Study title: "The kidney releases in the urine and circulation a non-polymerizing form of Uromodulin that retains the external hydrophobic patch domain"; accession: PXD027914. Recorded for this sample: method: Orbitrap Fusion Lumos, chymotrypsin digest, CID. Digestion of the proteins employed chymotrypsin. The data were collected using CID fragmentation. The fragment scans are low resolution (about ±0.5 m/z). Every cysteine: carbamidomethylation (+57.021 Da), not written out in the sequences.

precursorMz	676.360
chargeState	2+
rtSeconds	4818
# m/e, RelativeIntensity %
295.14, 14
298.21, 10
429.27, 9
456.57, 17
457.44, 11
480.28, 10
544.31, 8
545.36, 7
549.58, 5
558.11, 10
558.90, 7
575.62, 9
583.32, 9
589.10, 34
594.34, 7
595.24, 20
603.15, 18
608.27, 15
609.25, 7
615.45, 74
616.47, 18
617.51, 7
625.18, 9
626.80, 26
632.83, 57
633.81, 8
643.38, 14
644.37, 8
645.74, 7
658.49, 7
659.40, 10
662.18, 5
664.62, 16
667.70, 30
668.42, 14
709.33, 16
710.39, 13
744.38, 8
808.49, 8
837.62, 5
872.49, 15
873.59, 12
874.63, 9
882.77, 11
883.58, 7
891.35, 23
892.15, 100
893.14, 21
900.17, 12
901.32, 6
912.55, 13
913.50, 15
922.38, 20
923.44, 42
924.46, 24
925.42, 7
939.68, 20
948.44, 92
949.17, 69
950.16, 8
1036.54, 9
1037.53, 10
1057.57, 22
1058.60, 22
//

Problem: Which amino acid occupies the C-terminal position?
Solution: Glutamate, written E.

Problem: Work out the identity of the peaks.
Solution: y8 at 923.44, y8 isotope at 924.46, b10 at 1057.57, y6 at 709.33, y5 at 608.27, b8 at 872.49, y2 at 295.14, b6 at 643.38, b9-NH3 at 912.55, y4 at 480.28, b3-H2O at 298.21, b4 at 429.27, y9 at 1036.54, b5 at 544.31, b7 at 744.38, y7 at 808.49, y5 isotope at 609.25

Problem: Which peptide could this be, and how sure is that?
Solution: TTLIDVTKGQFE (secure)

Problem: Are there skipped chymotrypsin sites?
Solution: Missed after L3 and F11; count 2.

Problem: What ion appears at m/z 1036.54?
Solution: The m/z 1036.54 peak is y9, meaning the last 9 residues (IDVTKGQFE), charge 1+.